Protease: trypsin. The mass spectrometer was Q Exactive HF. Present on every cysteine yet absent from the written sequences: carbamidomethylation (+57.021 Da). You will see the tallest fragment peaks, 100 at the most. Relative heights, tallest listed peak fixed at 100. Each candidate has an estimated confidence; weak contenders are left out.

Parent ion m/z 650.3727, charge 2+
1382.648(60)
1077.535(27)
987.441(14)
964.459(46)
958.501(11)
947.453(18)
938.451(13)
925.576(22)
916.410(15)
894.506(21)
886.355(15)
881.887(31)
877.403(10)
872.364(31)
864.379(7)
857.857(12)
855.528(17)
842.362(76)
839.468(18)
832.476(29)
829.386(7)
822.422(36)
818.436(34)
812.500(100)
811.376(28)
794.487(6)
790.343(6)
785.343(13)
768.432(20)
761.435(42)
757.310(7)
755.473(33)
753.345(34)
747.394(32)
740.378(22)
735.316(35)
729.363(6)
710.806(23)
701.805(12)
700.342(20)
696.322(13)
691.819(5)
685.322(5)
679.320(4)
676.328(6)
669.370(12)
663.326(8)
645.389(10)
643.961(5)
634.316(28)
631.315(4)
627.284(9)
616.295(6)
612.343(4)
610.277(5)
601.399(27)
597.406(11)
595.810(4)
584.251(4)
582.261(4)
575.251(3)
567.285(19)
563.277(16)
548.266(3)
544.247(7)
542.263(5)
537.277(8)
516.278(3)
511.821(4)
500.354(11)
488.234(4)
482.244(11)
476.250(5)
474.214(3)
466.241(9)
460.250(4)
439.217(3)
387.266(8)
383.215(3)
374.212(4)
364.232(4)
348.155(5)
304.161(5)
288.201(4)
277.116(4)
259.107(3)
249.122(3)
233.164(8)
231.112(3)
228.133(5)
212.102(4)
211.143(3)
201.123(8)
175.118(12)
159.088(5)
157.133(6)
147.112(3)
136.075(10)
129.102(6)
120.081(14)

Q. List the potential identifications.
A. YGGPLGGTPLVIR
Confidence in the match: firm, 99%

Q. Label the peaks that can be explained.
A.
136.075 Imm-Y
175.118 y1+
288.201 y2+
387.266 y3+
500.354 y4+
511.821 y10++
597.406 y5+
685.322 b8-H2O+
755.473 y7+
794.487 y8-H2O+
812.500 y8+
925.576 y9+

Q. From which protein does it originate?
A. Homoserine dehydrogenase (PPAR00522_LOCUS6714, A0A7S0YDF7, Polytomella parva), residues 340 to 352.